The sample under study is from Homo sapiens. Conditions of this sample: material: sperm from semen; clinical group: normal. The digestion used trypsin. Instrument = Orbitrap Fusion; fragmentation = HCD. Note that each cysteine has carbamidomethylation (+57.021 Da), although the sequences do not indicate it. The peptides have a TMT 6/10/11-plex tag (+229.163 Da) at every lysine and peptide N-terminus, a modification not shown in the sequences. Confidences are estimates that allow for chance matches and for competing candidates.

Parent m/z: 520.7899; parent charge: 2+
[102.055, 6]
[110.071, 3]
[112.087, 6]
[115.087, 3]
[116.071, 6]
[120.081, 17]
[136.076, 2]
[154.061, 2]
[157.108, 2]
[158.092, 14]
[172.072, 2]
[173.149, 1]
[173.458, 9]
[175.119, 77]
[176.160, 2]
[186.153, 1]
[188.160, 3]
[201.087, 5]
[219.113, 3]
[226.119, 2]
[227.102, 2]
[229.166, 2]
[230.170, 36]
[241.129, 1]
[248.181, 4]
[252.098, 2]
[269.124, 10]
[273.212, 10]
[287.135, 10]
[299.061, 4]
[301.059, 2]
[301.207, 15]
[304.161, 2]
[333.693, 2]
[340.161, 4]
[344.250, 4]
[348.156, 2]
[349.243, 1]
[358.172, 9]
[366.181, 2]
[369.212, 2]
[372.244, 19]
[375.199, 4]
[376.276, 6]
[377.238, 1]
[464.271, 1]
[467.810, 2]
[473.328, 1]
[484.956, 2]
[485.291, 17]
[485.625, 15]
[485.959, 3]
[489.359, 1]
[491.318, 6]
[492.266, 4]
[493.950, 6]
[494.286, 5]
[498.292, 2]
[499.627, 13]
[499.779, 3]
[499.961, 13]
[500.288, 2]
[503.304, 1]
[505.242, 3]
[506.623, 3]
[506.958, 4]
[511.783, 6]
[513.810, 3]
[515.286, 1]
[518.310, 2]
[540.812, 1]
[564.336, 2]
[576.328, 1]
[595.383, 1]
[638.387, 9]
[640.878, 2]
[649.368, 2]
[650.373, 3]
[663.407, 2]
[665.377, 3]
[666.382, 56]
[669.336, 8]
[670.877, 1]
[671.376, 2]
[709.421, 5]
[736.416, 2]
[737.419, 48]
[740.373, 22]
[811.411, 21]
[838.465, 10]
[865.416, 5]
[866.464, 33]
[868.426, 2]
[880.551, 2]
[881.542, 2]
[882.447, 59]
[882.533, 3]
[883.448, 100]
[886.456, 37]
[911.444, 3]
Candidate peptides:
- AAFFAER, probability 0.90
Modified residues: only the fixed ones; Chemical formula: C46[13C]4H74N11[15N]O12; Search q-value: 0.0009; Protein match: Lipopolysaccharide-responsive and beige-like anchor protein (LRBA, P50851); Position in protein: 2281-2287; Species: Homo sapiens; Precursor neutral mass: 1039.565 Da
Annotation: 102.06 E immonium | 112.09 R-NH3 immonium | 120.08 F immonium | 157.11 y1-H2O | 158.09 y1-NH3 | 175.12 y1 | 201.09 AE internal | 219.11 AF internal | 230.17 tag ion | 273.21 a1 | 287.14 y2-NH3 | 301.21 b1 | 304.16 y2 | 344.25 a2 | 348.16 FAE internal | 358.17 y3-NH3 | 366.18 AFF internal | 372.24 b2 | 375.20 y3 | 491.32 a3 | 505.24 y4-NH3 | 511.78 p-H2O^2 | 638.39 a4 | 666.38 b4 | 669.34 y5 | 709.42 a5 | 737.42 b5 | 740.37 y6 | 838.47 a6 | 866.46 b6